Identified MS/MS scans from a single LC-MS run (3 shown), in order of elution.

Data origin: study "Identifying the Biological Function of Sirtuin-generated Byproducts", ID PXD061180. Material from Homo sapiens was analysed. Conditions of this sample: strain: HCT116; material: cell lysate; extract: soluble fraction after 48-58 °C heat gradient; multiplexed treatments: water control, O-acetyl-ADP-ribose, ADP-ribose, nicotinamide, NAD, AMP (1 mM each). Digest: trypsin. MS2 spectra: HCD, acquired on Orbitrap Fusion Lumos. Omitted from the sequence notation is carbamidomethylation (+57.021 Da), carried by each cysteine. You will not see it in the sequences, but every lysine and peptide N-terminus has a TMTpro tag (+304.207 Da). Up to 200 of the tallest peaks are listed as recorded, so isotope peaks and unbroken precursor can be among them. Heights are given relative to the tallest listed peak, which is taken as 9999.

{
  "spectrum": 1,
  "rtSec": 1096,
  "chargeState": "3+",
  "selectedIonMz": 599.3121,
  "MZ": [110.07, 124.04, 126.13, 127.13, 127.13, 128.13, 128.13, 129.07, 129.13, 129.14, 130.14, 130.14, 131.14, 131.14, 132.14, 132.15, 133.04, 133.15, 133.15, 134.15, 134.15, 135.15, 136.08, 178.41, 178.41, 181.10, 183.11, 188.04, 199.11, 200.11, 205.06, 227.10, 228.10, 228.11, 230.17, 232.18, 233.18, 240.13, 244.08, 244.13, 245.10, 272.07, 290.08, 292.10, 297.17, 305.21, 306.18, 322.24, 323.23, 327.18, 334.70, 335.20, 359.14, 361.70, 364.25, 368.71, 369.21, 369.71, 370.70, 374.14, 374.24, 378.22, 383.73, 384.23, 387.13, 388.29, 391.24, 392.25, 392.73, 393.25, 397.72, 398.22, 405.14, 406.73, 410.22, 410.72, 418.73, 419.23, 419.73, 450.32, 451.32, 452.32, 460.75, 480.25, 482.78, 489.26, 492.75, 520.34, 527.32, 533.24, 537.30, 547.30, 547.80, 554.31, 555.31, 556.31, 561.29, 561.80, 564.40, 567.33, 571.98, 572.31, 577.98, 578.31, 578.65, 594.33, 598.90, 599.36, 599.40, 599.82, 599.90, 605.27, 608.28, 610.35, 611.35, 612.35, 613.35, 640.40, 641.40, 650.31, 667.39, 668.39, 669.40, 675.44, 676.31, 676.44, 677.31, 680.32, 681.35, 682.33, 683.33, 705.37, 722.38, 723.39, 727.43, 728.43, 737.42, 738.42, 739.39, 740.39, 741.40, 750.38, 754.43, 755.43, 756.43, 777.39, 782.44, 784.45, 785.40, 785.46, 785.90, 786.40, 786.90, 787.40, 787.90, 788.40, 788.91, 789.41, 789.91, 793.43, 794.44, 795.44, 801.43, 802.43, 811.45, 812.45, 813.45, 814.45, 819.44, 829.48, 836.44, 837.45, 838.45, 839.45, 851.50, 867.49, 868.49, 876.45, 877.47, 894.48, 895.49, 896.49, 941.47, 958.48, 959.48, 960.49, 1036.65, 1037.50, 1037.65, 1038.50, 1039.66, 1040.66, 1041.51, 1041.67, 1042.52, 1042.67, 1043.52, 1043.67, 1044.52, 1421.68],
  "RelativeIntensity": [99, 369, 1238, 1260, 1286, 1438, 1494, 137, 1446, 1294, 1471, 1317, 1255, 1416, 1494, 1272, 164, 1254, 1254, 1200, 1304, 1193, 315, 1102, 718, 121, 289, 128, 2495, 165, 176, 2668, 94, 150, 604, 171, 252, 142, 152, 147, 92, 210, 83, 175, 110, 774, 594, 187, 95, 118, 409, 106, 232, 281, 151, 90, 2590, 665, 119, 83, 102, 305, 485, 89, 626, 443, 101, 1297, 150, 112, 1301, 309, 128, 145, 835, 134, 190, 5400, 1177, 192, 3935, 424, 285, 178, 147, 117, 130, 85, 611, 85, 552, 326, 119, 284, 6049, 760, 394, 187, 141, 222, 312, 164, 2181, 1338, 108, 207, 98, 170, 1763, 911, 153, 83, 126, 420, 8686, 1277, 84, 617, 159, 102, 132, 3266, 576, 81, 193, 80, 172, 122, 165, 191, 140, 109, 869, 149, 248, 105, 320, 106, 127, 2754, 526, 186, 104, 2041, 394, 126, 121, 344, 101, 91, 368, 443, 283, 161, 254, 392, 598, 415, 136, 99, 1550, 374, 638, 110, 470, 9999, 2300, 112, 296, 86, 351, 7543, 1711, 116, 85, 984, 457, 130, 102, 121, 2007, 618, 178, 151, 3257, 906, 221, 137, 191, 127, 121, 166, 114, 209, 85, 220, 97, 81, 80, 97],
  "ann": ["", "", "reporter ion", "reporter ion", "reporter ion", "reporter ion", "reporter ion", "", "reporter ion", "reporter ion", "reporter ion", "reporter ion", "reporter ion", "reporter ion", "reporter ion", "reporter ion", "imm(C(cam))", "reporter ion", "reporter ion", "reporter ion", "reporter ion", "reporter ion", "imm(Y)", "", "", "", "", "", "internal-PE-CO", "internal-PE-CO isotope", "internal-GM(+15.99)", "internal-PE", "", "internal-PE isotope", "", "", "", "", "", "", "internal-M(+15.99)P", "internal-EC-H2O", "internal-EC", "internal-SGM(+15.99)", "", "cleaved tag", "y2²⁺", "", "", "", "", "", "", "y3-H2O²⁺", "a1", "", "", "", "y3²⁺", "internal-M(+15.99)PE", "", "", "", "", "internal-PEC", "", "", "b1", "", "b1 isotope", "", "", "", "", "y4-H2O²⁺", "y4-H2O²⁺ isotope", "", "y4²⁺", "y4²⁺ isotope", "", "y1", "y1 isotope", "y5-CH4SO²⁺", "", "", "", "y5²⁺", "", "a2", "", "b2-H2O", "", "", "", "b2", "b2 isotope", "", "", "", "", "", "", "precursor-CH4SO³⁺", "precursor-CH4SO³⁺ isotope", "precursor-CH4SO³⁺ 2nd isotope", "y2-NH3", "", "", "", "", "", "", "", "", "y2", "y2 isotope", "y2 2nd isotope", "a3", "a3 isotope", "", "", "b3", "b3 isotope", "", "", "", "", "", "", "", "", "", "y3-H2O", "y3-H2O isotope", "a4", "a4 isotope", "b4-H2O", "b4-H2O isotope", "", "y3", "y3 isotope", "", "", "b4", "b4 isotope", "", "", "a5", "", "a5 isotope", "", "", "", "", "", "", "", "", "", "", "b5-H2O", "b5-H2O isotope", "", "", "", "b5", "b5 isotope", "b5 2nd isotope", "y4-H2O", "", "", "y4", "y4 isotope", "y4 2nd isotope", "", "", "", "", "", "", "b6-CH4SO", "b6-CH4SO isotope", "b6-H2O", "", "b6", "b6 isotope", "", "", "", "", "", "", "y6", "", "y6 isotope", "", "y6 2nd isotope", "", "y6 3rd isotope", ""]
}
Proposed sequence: SYLSGM(+15.99)PECK
Probability: 99%

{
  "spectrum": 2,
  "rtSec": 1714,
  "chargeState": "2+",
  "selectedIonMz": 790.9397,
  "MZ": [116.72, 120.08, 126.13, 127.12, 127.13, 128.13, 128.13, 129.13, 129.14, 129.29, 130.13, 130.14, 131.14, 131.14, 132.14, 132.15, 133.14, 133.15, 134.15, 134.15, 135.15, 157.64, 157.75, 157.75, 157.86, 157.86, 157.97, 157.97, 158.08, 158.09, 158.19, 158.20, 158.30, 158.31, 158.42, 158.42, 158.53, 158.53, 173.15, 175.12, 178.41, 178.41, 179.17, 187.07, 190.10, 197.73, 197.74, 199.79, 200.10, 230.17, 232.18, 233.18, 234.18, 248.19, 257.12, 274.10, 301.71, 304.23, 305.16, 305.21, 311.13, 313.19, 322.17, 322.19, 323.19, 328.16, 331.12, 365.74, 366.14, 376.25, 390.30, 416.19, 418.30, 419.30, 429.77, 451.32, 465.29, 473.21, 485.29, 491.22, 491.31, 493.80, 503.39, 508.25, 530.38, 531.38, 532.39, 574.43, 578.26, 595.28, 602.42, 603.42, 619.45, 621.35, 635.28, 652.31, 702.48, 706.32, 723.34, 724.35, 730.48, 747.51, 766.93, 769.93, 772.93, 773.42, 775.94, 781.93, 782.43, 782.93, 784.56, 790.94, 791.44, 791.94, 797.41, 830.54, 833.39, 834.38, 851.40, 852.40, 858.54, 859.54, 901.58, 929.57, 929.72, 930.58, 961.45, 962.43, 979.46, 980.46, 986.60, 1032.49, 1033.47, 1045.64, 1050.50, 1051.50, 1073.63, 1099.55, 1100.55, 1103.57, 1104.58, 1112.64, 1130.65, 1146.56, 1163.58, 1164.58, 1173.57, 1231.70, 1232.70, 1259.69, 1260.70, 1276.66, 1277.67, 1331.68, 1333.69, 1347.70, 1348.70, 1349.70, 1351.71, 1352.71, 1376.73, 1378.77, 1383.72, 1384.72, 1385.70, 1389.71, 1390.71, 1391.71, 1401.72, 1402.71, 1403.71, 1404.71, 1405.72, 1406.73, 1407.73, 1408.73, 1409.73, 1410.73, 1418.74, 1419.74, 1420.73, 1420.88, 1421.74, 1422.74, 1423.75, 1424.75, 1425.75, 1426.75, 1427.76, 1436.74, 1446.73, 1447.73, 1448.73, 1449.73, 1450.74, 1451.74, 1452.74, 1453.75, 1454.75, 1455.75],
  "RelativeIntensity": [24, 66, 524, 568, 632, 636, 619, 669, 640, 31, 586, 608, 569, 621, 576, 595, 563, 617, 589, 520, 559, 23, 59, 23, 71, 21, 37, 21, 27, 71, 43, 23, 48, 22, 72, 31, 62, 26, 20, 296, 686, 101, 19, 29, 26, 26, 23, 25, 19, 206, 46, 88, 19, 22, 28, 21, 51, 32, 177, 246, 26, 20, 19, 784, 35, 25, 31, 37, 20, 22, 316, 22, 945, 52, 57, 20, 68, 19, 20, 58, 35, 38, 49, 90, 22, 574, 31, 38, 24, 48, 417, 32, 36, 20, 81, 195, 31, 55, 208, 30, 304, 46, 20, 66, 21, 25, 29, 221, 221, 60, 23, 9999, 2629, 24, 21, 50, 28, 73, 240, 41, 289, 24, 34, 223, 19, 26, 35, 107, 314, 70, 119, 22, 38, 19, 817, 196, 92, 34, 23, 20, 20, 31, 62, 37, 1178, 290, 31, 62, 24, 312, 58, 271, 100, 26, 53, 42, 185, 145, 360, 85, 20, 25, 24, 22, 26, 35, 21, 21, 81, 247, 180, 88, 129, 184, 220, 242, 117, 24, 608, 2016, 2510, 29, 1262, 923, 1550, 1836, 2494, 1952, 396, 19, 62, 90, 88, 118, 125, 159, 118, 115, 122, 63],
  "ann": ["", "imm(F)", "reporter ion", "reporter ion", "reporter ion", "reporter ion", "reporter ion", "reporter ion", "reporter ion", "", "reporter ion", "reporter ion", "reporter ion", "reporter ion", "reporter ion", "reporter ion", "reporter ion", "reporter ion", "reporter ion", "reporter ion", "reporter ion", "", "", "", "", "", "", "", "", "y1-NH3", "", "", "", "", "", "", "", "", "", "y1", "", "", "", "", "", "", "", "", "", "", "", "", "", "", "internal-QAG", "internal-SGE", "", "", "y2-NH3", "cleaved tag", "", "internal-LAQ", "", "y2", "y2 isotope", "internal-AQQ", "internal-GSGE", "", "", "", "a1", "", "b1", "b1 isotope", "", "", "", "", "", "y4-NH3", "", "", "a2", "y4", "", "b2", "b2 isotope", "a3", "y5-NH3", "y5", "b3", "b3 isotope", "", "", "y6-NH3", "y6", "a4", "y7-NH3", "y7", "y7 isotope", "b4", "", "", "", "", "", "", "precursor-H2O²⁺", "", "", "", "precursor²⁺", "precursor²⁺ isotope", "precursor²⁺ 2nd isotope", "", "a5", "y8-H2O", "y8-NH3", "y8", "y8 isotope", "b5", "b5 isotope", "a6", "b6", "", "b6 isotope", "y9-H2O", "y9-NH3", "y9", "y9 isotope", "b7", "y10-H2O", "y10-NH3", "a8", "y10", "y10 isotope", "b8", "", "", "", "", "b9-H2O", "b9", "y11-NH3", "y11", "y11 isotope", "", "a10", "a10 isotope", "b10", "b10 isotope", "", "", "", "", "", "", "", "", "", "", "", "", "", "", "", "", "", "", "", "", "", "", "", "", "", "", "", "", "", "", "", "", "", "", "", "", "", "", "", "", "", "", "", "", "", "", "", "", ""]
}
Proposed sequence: LLAQQAGSGEFR
Probability: 99%

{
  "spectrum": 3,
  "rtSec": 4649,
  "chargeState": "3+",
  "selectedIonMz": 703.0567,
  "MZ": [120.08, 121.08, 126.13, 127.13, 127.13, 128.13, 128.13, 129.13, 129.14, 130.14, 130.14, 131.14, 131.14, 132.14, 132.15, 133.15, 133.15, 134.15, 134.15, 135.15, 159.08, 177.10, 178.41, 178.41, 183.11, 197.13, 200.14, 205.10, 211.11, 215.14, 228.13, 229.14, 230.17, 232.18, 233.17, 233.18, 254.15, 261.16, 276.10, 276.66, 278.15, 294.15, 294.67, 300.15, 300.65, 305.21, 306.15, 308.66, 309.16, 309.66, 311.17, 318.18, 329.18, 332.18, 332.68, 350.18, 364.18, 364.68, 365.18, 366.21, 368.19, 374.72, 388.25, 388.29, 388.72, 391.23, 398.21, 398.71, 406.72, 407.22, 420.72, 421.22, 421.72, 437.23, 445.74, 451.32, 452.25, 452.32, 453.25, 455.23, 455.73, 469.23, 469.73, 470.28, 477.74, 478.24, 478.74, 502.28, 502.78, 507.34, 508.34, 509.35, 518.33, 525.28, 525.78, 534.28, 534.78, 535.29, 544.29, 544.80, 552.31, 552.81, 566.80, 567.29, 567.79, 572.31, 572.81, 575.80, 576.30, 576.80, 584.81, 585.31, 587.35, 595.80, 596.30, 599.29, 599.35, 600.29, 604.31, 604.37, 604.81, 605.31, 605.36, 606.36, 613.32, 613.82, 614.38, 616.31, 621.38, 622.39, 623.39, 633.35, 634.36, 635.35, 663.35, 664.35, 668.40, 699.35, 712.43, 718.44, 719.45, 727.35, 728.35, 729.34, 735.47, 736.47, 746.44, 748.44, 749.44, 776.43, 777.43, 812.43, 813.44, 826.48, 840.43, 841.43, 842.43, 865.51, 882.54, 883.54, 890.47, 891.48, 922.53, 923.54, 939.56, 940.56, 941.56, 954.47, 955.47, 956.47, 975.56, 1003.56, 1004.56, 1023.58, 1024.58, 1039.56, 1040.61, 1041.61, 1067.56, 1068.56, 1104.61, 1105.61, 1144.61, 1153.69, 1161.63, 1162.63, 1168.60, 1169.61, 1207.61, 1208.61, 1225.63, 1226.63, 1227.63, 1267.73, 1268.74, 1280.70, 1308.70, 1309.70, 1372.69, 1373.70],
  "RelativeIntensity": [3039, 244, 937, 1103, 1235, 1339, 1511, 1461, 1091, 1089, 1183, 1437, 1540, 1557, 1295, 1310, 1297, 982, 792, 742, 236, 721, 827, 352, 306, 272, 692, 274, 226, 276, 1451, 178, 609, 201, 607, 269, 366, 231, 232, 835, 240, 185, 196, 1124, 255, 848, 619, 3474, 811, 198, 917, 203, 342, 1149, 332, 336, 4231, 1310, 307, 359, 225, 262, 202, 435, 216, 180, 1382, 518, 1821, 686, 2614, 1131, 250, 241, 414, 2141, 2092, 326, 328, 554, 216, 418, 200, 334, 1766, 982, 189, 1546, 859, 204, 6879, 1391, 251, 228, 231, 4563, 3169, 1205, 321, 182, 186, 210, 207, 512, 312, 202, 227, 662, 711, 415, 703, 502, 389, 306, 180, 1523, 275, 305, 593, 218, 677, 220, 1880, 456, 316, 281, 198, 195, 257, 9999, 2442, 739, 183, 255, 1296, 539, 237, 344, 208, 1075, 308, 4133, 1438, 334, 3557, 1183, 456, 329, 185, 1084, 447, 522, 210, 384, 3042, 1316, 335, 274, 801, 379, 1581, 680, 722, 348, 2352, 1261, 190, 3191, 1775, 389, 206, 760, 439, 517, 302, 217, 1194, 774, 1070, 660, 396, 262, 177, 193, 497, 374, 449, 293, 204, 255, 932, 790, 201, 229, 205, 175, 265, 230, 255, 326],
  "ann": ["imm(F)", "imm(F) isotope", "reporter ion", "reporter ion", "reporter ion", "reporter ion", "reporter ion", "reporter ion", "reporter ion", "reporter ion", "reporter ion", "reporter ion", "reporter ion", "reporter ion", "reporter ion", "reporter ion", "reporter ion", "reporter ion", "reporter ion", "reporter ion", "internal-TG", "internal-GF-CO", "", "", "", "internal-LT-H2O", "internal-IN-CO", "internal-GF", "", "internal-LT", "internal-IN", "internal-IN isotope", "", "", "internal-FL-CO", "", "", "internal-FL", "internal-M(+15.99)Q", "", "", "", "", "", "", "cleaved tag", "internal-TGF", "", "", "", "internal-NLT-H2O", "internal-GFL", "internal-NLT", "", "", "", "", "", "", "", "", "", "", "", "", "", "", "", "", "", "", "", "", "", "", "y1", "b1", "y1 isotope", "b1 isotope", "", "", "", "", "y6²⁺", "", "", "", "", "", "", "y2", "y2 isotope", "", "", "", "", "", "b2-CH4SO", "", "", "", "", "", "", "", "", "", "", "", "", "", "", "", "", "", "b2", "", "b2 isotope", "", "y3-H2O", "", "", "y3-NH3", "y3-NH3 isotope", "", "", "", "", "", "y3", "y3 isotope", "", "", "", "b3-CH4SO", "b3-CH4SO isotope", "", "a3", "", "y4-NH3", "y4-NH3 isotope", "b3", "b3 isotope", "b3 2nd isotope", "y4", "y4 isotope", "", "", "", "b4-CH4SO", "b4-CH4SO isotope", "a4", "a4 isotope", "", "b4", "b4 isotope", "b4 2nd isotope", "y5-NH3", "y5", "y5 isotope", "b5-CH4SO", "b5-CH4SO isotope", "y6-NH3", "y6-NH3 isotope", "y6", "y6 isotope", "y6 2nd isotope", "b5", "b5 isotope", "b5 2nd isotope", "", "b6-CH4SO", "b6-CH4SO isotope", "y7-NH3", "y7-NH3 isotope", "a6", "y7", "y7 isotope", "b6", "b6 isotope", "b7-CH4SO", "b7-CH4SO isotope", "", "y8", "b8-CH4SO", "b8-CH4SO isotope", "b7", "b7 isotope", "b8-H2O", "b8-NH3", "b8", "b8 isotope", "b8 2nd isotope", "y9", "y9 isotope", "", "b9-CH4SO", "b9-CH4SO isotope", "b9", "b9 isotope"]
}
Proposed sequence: M(+15.99)M(+15.99)QINLTGFLNGK
Probability: 99%